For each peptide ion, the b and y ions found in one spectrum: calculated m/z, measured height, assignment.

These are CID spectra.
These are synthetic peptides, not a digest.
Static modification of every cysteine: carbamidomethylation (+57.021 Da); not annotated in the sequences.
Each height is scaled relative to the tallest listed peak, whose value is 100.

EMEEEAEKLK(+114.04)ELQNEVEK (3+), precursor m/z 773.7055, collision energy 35
261.090,5% (b2); 276.155,6% (y2); 373.688,5% (y6(2+)); 375.224,11% (y3); 390.133,6% (b3); 430.230,4% (y7(2+)); 494.751,2% (y8(2+)); 504.266,10% (y4)
519.176,4% (b4); 615.820,66% (y9(2+)); 618.309,40% (y5); 648.218,9% (b5); 666.311,13% (b10(2+)); 672.362,36% (y10(2+)); 719.255,6% (b6); 730.832,34% (b11(2+))
736.409,65% (y11(2+)); 746.368,51% (y6); 787.374,4% (b12(2+)); 800.931,38% (y12(2+)); 836.449,100% (y13(2+)); 848.298,9% (b7); 851.404,6% (b13(2+)); 859.452,52% (y7)
900.971,85% (y14(2+)); 908.425,5% (b14(2+)); 965.492,47% (y15(2+)); 972.946,4% (b15(2+)); 976.393,4% (b8); 988.495,78% (y8); 1022.481,11% (b16(2+)); 1030.013,40% (y16(2+))
1087.002,19% (b17(2+)); 1089.477,13% (b9); 1095.533,3% (y17(2+)); 1230.632,7% (y9); 1331.615,1% (b10); 1343.717,3% (y10)

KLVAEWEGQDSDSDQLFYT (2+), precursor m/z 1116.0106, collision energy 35
341.255,2% (b3); 412.292,11% (b4); 430.197,3% (y3); 541.334,17% (b5); 543.281,3% (y4); 671.340,4% (y5); 723.331,2% (b13(2+)); 727.414,16% (b6)
780.844,4% (b14(2+)); 786.367,2% (y6); 844.874,4% (b15(2+)); 856.456,26% (b7); 873.399,4% (y7); 901.416,33% (b16(2+)); 913.478,7% (b8); 974.950,86% (b17(2+))
988.426,3% (y8); 1041.536,22% (b9); 1056.481,100% (b18(2+)); 1075.458,11% (y9); 1156.563,17% (b10); 1190.485,4% (y10); 1243.595,9% (b11); 1318.543,2% (y11)
1358.622,14% (b12); 1375.565,14% (y12); 1445.654,5% (b13); 1504.607,7% (y13); 1560.681,13% (b14); 1688.740,12% (b15); 1690.687,11% (y14); 1801.824,25% (b16)
1819.729,2% (y15); 1890.766,4% (y16); 1948.892,7% (b17)

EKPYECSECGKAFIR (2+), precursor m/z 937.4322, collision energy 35
435.271,3% (y3); 506.309,4% (y4); 647.304,1% (b5); 678.805,2% (y11(2+)); 691.425,3% (y6); 760.337,2% (y12(2+)); 808.863,100% (y13(2+)); 851.456,5% (y7)
872.911,10% (y14(2+)); 894.366,1% (b7); 980.498,2% (y8); 1067.530,5% (y9); 1227.561,9% (y10); 1356.604,3% (y11); 1368.556,2% (b11); 1616.720,3% (y13)

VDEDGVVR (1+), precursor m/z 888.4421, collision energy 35
430.277,53% (y4); 516.194,1% (b5); 545.304,10% (y5); 615.262,2% (b6); 674.347,100% (y6); 714.330,1% (b7); 789.374,2% (y7)

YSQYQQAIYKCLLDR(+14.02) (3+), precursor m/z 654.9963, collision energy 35
189.135,2% (y1); 251.103,8% (b2); 304.162,2% (y2); 345.684,2% (y5(2+)); 379.161,5% (b3); 409.731,9% (y6(2+)); 417.246,9% (y3); 530.330,5% (y4)
542.225,6% (b4); 547.805,10% (y8(2+)); 583.324,21% (y9(2+)); 637.314,3% (b10(2+)); 647.353,2% (y10(2+)); 670.283,3% (b5); 690.360,14% (y5); 711.382,26% (y11(2+))
717.330,1% (b11(2+)); 773.872,2% (b12(2+)); 792.914,100% (y12(2+)); 798.342,2% (b6); 818.455,2% (y6); 830.414,1% (b13(2+)); 856.943,78% (y13(2+)); 869.379,3% (b7)
887.927,6% (b14(2+)); 900.459,80% (y14(2+)); 981.519,4% (y7); 982.463,6% (b8); 1145.526,3% (b9)

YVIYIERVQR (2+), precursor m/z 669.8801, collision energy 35
263.139,59% (b2); 303.178,11% (y2); 344.198,1% (y5(2+)); 376.223,33% (b3); 400.741,6% (y6(2+)); 402.246,40% (y3); 469.261,2% (b7(2+)); 482.272,23% (y7(2+))
518.795,1% (b8(2+)); 539.286,100% (b4); 558.347,75% (y4); 582.824,2% (b9(2+)); 588.348,17% (y9(2+)); 652.370,47% (b5); 687.390,9% (y5); 781.413,14% (b6)
800.474,13% (y6); 937.514,21% (b7); 963.537,19% (y7); 1036.583,19% (b8); 1076.621,13% (y8); 1164.641,98% (b9)

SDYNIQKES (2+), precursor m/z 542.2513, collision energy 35
203.066,3% (b2); 235.092,3% (y2); 359.690,1% (y6(2+)); 363.187,21% (y3); 366.130,4% (b3); 425.209,5% (b7(2+)); 441.222,10% (y7(2+)); 480.173,9% (b4)
489.730,100% (b8(2+)); 491.246,22% (y4); 498.735,5% (y8(2+)); 593.257,15% (b5); 604.330,7% (y5); 718.373,7% (y6); 721.315,16% (b6); 849.410,10% (b7)
881.436,8% (y7); 978.453,10% (b8)

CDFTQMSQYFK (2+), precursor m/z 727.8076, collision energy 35
276.065,28% (b2); 294.181,22% (y2); 402.191,2% (y6(2+)); 423.133,55% (b3); 457.245,52% (y3); 466.221,1% (y7(2+)); 516.745,3% (y8(2+)); 524.181,33% (b4)
585.303,31% (y4); 590.279,8% (y9(2+)); 647.792,2% (y10(2+)); 652.240,29% (b5); 672.335,100% (y5); 783.280,30% (b6); 803.376,94% (y6); 870.312,10% (b7)
931.434,75% (y7); 998.371,22% (b8); 1032.482,85% (y8); 1161.434,26% (b9); 1179.550,47% (y9); 1294.577,4% (y10); 1308.502,29% (b10)